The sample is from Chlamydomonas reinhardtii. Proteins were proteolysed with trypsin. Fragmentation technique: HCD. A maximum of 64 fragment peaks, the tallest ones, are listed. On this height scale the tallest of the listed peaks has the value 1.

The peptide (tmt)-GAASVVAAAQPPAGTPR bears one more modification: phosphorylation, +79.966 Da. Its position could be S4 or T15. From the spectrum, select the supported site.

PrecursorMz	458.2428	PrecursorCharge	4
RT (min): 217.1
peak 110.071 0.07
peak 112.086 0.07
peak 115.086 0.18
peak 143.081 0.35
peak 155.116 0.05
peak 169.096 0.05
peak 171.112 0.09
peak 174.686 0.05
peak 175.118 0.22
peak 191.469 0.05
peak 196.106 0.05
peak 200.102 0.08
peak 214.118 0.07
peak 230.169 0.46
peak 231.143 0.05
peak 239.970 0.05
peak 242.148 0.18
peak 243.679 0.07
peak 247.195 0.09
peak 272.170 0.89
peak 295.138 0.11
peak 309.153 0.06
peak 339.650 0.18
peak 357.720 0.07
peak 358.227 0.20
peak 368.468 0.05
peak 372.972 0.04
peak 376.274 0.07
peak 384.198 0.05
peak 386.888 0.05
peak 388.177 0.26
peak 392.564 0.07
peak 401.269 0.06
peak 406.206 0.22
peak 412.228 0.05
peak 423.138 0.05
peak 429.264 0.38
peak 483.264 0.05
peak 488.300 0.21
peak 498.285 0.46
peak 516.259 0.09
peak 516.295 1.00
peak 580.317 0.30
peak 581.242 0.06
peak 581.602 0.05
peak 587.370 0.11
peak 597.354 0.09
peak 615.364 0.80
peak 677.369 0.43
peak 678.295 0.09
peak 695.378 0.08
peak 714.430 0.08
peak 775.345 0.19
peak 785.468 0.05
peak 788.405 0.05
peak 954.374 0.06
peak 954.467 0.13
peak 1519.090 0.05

The modification is located at T15, i.e. (tmt)-GAASVVAAAQPPAGT(ph)PR. The signal assigned to y7++ at 388.177, b4 at 516.295 and b5 at 615.364 is compatible with T15 and not with S4.

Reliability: 99%
Fragment ions:
516.295 → b4
272.170 → y2
615.364 → b5
498.285 → b4-H2O
230.169 → tag ion
677.369 → y7-H3PO4
429.264 → b3
143.081 → internal AA
580.317 → y6-H3PO4
388.177 → y7++
175.118 → y1
488.300 → a4
358.227 → b2
775.345 → y7
242.148 → internal VAA
115.086 → internal AA-CO
339.650 → y6++
587.370 → a5
597.354 → b5-H2O
678.295 → y6
171.112 → internal VA
714.430 → b6
200.102 → internal AQ
214.118 → internal AAA
112.086 → immonium R-NH3
581.242 → y5
401.269 → a3
785.468 → b7
169.096 → internal PA
483.264 → y5-H3PO4
412.228 → y4-H3PO4